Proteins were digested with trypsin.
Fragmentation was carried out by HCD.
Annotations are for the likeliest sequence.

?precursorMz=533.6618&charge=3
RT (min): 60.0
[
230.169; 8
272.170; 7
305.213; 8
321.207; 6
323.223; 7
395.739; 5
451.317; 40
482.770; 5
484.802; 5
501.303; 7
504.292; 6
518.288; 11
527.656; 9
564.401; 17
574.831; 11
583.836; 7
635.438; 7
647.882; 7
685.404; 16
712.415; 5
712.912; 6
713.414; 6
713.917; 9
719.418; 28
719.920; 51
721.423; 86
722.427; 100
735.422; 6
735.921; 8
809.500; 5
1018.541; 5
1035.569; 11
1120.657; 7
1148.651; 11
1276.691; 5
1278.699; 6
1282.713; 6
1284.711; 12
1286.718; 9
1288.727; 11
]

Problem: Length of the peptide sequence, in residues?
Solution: Its length is 9 residues.

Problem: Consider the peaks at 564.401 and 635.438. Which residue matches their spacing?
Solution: Measured gap 71.037 versus residue mass 71.037: a match to alanine (A).

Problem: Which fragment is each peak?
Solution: 451.317 (y1), 564.401 (y2), 518.288 (b7^2), 574.831 (b8^2), 1148.651 (b8), 1035.569 (b7), 527.656 (precursor-H2O^3), 305.213 (intact tag), 1120.657 (y8-H2O), 635.438 (y3), 482.770 (b6^2), 809.500 (y5), 395.739 (b4^2), 1018.541 (b7-NH3)

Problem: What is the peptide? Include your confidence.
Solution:
1. [TMTpro]-RLSESSALK[TMTpro], 0.95

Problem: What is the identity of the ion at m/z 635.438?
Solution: Peak at m/z 635.438, assigned y3: the last 3 residues (ALK), charge 1+.

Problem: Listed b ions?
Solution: b4, b6, b7 and b8.